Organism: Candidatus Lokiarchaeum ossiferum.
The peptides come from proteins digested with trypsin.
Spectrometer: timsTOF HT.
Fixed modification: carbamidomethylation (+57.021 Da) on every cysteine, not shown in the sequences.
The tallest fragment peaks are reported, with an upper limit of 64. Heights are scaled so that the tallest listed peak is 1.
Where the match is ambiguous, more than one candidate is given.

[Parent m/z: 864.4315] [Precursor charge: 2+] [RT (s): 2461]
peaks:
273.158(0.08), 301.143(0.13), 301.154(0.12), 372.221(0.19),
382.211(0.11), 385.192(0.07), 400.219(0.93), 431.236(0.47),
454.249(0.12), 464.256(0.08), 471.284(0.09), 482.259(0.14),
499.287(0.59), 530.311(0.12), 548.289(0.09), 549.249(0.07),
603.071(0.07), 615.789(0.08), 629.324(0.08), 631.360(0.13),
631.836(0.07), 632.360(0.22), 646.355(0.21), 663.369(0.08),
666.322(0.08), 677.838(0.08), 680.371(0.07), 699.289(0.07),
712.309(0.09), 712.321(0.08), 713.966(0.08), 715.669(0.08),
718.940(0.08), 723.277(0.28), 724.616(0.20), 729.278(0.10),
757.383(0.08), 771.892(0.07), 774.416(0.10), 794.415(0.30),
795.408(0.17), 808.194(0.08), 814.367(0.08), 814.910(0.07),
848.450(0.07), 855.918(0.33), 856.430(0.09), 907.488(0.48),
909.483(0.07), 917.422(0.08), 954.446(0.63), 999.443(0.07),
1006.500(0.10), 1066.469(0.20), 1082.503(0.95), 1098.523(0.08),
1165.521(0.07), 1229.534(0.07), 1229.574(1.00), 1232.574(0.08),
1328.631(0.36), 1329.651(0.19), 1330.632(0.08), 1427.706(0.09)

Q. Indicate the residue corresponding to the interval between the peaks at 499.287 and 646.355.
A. Spacing 147.068 -> phenylalanine (F), residue mass 147.068.

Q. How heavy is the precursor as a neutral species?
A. The value is 1726.848 Da, the product of (m/z − 1.00728) and 2.

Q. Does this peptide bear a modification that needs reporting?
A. No.

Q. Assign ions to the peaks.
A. 431.236 = y4, 794.415 = y7 +YTV, 954.446 = y8 +C, 1082.503 = y9 +Q, 1229.574 = y10 +F, 1328.631 = y11 +V, 1427.706 = y12 +V, 301.154 = b3 +VSN, 400.219 = b4 +V, 499.287 = b5 +V, 646.355 = b6 +F, 774.416 = b7 +Q, 382.211 = b4-H2O, 482.259 = b5-NH3, 629.324 = b6-NH3, 757.383 = b7-NH3, 917.422 = b8-NH3, 273.158 = a3, 372.221 = a4, 855.918 = precursor-NH3++

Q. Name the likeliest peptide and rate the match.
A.
1. VSNVVFQCYTVAGQR | 99%

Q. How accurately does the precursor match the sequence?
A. That is an error of +1.4 ppm, since the calculated m/z is 864.4303.

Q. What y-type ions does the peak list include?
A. y4, y7, y8, y9, y10, y11 and y12.

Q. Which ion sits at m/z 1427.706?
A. The signal at m/z 1427.706 corresponds to y12, namely the last 12 residues (VVFQCYTVAGQR), charge 1+.